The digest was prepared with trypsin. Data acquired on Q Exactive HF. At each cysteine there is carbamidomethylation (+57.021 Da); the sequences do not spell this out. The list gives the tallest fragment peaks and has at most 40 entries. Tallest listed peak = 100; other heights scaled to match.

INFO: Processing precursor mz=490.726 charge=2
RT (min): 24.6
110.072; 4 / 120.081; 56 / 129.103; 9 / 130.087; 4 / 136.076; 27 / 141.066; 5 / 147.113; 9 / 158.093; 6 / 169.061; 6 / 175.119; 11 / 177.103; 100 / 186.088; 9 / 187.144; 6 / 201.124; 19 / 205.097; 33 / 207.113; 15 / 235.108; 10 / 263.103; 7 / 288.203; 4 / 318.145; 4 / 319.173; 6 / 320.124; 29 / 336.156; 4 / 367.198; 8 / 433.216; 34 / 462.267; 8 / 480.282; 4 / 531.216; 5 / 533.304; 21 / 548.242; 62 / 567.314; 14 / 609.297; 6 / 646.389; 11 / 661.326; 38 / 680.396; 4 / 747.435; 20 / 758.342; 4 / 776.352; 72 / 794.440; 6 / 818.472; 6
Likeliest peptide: FDGLDLDW (90%)
Modified residues: none
Chemical formula: C46H61N9O15
Intensity explained: 49%
Measured neutral mass: 979.437 Da
Order taken from the database: F1-D2
What each peak is:
* 205.10 = y1
* 263.10 = b2
* 320.12 = b3
* 433.22 = b4
* 548.24 = b5
* 661.33 = b6
* 776.35 = b7
* 758.34 = b7-18
* 235.11 = a2
* 120.08 = immonium F